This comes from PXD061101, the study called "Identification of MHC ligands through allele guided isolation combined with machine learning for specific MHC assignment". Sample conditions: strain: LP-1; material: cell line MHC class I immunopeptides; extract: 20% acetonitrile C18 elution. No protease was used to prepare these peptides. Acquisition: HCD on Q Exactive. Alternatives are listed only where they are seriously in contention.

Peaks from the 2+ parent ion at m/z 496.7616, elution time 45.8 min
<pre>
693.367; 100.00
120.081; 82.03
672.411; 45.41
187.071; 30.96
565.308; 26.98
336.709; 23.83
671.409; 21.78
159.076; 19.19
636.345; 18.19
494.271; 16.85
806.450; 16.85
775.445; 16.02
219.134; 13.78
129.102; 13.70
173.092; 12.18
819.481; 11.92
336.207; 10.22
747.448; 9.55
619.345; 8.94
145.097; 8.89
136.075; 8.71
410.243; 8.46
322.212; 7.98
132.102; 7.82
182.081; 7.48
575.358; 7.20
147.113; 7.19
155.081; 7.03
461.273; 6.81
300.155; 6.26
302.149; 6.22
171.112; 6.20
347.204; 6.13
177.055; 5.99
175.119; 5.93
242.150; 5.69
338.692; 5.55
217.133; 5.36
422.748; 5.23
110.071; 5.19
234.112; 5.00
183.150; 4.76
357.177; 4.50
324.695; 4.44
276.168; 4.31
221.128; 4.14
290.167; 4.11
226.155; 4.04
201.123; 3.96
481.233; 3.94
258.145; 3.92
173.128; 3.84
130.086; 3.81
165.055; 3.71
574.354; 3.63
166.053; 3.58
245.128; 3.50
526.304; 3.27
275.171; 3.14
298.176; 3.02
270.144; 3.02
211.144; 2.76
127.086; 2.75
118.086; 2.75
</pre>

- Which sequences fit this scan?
  DALGAAFATR
Match probability: 99%

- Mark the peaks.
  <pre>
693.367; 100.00 [y7]
120.081; 82.03 [Imm-F]
672.411; 45.41 [?]
187.071; 30.96 [b2]
565.308; 26.98 [y5]
336.709; 23.83 [?]
671.409; 21.78 [?]
159.076; 19.19 [a2]
636.345; 18.19 [y6]
494.271; 16.85 [y4]
806.450; 16.85 [y8]
775.445; 16.02 [?]
219.134; 13.78 [?]
129.102; 13.70 [?]
173.092; 12.18 [int(AT)]
819.481; 11.92 [?]
336.207; 10.22 [?]
747.448; 9.55 [?]
619.345; 8.94 [?]
145.097; 8.89 [int(AT-CO)]
136.075; 8.71 [?]
410.243; 8.46 [?]
322.212; 7.98 [?]
132.102; 7.82 [?]
182.081; 7.48 [?]
575.358; 7.20 [?]
147.113; 7.19 [?]
155.081; 7.03 [int(AT-H2O)]
461.273; 6.81 [?]
300.155; 6.26 [b3]
302.149; 6.22 [?]
171.112; 6.20 [int(LG)]
347.204; 6.13 [y3]
177.055; 5.99 [?]
175.119; 5.93 [y1]
242.150; 5.69 [int(ALG)]
338.692; 5.55 [?]
217.133; 5.36 [?]
422.748; 5.23 [?]
110.071; 5.19 [?]
234.112; 5.00 [?]
183.150; 4.76 [?]
357.177; 4.50 [b4]
324.695; 4.44 [?]
276.168; 4.31 [y2]
221.128; 4.14 [?]
290.167; 4.11 [?]
226.155; 4.04 [?]
201.123; 3.96 [?]
481.233; 3.94 [?]
258.145; 3.92 [?]
173.128; 3.84 [?]
130.086; 3.81 [?]
165.055; 3.71 [?]
574.354; 3.63 [?]
166.053; 3.58 [?]
245.128; 3.50 [?]
526.304; 3.27 [?]
275.171; 3.14 [?]
298.176; 3.02 [?]
270.144; 3.02 [?]
211.144; 2.76 [?]
127.086; 2.75 [?]
118.086; 2.75 [?]
</pre>

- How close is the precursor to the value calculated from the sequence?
  theoretical_mz=496.7616; error=0.0 ppm.